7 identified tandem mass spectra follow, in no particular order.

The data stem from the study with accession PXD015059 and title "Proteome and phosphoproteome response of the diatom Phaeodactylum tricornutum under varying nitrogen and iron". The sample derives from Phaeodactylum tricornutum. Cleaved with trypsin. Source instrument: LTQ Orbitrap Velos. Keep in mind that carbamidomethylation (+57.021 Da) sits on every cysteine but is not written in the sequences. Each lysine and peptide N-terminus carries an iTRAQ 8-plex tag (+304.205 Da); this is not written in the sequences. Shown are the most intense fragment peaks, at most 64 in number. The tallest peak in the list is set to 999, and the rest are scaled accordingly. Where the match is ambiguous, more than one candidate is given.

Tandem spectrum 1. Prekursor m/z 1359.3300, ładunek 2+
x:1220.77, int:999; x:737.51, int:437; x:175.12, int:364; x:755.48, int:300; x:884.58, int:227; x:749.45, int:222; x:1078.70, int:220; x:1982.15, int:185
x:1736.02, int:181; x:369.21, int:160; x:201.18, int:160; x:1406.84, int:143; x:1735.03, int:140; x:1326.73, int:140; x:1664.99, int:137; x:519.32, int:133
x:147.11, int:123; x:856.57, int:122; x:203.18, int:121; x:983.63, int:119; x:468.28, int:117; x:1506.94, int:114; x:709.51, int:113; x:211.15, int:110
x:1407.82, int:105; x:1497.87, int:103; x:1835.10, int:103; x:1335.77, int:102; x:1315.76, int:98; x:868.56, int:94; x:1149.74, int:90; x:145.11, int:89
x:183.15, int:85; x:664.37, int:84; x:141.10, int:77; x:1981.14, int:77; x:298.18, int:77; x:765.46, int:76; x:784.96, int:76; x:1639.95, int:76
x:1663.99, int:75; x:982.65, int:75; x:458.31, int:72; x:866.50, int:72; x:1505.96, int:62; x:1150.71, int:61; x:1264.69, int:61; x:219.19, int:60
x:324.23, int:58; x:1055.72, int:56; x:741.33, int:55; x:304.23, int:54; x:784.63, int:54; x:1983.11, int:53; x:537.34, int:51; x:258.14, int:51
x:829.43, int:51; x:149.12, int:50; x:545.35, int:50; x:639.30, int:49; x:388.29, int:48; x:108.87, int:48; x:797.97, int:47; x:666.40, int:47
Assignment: KFVAGTVADAAPILPISAVLR
ID confidence: 0.99
Not ruled out: none close
Fragment matches:
175.12,y1
458.31,y4
545.35,y5
755.48,y7
868.56,y8
1078.70,y10
1149.74,y11
1220.77,y12
1335.77,y13
1406.84,y14
1663.99,y17
1735.03,y18
1981.14,y20
737.51,b1
884.58,b2
983.63,b3
1497.87,b9
784.96,b10^2+
1639.95,b11
709.51,a1
856.57,a2
183.15,int. PI-CO
211.15,int. PI
258.14,int. GTV
298.18,int. PIS
324.23,int. PIL
369.21,int. PISA
468.28,int. PISAV
1664.99,y17 M+1
1736.02,y18 M+1

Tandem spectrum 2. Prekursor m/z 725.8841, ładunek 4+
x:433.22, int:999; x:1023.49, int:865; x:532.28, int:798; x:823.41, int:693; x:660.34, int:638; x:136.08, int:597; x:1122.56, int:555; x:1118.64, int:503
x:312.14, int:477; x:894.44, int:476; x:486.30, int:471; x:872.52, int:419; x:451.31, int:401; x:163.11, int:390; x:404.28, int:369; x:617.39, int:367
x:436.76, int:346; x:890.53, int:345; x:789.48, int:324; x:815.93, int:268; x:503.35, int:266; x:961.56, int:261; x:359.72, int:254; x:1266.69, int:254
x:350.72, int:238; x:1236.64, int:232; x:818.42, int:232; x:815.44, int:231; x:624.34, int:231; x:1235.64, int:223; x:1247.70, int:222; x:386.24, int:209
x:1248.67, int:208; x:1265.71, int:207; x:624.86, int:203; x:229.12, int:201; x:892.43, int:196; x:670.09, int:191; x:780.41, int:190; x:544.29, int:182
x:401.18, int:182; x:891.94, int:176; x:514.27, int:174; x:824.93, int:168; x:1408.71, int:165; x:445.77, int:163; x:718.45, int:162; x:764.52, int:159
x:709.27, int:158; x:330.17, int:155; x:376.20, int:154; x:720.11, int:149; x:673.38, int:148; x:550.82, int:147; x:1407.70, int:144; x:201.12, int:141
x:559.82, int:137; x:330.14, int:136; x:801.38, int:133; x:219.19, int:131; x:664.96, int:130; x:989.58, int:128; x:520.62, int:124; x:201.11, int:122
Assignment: VVNTATVEFPMTALVEAYQVGNSR
ID confidence: 0.99
Not ruled out: none close
Fragment matches:
376.20,y3
433.22,y4
532.28,y5
660.34,y6
823.41,y7
894.44,y8
1023.49,y9
1122.56,y10
1235.64,y11
1407.70,y13
818.42,y15^2+
891.94,y16^2+
404.28,b1
503.35,b2
617.39,b3
718.45,b4
789.48,b5
890.53,b6
989.58,b7
1118.64,b8
1265.71,b9
514.27,y5-H2O
872.52,b6-H2O
1247.70,b9-H2O
1248.67,b9-NH3
201.12,int. TV
229.12,int. VE
136.08,Imm-Y
1236.64,y11 M+1
1408.71,y13 M+1

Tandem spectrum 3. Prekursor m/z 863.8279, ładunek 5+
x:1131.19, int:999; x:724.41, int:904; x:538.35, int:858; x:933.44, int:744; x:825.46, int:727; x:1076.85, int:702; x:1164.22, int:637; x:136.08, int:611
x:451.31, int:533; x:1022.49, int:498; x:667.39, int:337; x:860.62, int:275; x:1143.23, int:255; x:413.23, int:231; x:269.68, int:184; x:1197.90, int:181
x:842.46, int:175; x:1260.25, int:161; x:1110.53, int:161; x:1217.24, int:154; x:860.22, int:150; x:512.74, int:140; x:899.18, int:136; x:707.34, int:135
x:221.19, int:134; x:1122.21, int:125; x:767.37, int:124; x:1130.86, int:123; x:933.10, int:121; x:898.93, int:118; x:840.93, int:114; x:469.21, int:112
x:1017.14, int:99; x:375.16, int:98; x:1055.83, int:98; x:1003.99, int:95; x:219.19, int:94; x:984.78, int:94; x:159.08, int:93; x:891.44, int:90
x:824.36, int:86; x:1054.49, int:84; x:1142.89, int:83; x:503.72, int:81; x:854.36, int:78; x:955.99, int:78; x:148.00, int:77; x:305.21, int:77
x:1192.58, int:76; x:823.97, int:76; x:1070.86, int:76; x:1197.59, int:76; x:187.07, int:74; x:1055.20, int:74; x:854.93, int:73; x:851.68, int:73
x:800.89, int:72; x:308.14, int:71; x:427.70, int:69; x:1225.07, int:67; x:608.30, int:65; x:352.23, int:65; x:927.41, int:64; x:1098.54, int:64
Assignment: SGEEM[Oxidation]TSLDDYVGRM[Oxidation]DDKQPGIYYVTGESK
ID confidence: 0.90
Not ruled out: none close
Fragment matches:
451.31,y1
538.35,y2
269.68,y2^2+
667.39,y3
724.41,y4
825.46,y5
413.23,y5^2+
707.34,b4
933.44,b19^3+
984.78,b21^3+
1022.49,b22^3+
1076.85,b23^3+
1131.19,b24^3+
1164.22,b25^3+
1197.90,b26^3+
860.22,precursor-H2O^5+
159.08,int. TG
187.07,int. GE
136.08,Imm-Y
305.21,intact tag

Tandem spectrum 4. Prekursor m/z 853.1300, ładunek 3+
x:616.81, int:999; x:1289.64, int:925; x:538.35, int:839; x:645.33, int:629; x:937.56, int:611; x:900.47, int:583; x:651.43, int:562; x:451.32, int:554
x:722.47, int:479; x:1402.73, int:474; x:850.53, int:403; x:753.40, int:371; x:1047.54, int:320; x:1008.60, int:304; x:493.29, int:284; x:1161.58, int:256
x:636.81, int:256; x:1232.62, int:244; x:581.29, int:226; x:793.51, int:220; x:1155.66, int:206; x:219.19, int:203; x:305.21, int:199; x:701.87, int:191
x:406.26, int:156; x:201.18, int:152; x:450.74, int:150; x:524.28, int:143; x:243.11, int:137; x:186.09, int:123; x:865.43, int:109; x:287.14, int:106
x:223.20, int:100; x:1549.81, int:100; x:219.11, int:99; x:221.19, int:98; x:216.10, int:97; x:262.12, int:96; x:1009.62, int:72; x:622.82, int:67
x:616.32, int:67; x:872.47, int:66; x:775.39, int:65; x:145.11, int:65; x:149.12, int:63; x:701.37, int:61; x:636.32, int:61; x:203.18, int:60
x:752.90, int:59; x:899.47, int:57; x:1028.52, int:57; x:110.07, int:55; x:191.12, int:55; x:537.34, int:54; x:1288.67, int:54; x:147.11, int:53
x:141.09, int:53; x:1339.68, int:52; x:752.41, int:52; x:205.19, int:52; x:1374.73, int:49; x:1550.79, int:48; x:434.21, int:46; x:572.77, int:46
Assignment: TSPYFFNAGLFASGAALSK
ID confidence: 0.99
Not ruled out: none close
Fragment matches:
451.32,y1
538.35,y2
651.43,y3
722.47,y4
793.51,y5
850.53,y6
937.56,y7
1008.60,y8
1155.66,y9
406.26,b1
493.29,b2
753.40,b4
900.47,b5
1047.54,b6
1161.58,b7
1232.62,b8
1289.64,b9
1402.73,b10
1549.81,b11
1374.73,a10
186.09,int. NA
191.12,int. FA-CO
216.10,int. ASG
219.11,int. FA
243.11,int. NAG
262.12,int. FN
287.14,int. ASGA
305.21,intact tag

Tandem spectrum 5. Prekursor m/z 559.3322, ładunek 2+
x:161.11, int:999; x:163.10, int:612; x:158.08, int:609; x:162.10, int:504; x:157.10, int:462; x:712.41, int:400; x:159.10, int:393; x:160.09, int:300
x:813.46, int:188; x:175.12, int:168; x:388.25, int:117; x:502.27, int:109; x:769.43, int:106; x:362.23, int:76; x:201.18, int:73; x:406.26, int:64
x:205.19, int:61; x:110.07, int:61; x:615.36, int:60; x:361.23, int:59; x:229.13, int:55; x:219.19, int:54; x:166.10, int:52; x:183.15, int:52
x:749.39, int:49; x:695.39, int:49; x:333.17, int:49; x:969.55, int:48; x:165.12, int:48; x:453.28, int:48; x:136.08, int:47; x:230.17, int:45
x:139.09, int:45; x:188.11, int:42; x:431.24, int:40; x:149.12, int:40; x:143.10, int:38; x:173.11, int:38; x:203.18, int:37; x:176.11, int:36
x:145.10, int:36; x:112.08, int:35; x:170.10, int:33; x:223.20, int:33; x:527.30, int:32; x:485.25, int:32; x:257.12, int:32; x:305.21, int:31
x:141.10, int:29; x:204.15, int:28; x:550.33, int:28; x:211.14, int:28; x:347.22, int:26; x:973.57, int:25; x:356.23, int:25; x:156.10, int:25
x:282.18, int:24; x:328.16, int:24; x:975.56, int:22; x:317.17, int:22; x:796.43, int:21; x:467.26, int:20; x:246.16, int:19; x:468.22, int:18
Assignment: TPIAGQAR
ID confidence: 0.90
Not ruled out: none close
Fragment matches:
175.12,y1
246.16,y2
431.24,y4
502.27,y5
615.36,y6
712.41,y7
406.26,b1
229.13,y2-NH3
485.25,y5-NH3
695.39,y7-NH3
550.33,precursor-H2O^2+

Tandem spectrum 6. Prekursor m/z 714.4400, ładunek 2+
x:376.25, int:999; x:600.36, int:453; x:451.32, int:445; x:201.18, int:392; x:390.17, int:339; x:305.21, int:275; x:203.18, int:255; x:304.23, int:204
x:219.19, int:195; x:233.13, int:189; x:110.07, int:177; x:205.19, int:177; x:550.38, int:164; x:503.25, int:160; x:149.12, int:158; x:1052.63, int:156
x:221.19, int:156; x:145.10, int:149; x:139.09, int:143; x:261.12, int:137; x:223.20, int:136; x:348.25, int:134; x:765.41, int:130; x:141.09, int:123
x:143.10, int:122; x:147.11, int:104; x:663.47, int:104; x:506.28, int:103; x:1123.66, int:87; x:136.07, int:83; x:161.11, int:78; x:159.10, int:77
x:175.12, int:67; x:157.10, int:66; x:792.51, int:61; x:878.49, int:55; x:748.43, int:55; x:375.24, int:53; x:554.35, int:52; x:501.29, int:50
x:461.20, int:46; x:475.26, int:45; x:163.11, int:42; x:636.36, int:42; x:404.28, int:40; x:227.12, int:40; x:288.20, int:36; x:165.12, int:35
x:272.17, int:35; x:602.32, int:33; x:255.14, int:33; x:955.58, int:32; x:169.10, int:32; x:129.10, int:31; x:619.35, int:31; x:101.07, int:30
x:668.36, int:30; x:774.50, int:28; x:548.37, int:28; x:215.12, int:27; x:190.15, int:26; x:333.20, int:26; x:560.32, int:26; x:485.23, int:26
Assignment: APYELVK
ID confidence: 0.99
Not ruled out: none close
Fragment matches:
451.32,y1
550.38,y2
663.47,y3
792.51,y4
955.58,y5
1052.63,y6
376.25,b1
636.36,b3
765.41,b4
878.49,b5
774.50,y4-H2O
348.25,a1
390.17,int. PYE
503.25,int. PYEL
602.32,int. PYELV
136.07,Imm-Y

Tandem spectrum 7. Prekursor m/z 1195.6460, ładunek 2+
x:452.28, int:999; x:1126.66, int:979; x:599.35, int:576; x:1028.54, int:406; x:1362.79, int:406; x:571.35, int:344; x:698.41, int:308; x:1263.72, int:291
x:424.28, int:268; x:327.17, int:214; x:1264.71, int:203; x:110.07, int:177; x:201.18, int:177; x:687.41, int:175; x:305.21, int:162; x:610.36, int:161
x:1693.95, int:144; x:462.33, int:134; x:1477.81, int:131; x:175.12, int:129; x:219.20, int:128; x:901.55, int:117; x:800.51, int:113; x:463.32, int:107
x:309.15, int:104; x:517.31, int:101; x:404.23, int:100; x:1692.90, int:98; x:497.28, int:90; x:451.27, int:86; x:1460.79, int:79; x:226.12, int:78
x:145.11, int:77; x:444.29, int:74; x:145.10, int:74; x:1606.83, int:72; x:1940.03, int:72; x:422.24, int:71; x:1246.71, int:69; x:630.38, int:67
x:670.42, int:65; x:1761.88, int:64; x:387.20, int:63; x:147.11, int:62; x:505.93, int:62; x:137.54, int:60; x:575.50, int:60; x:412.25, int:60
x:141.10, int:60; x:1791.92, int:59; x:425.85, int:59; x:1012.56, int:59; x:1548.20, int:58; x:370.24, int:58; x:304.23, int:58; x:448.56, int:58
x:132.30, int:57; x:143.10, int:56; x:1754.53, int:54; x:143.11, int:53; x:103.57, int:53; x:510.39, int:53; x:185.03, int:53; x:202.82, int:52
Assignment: FFVSQDVHPQTIGLIQTR
ID confidence: 0.90
Not ruled out: none close
Fragment matches:
175.12,y1
404.23,y3
517.31,y4
687.41,y6
800.51,y7
901.55,y8
1126.66,y10
1263.72,y11
1362.79,y12
1477.81,y13
1692.90,y15
452.28,b1
599.35,b2
698.41,b3
1028.54,b6
387.20,y3-NH3
1460.79,y13-NH3
424.28,a1
571.35,a2
670.42,a3
226.12,int. PQ
309.15,int. PQT-H2O
327.17,int. PQT
610.36,int. PQTIGL
110.07,Imm-H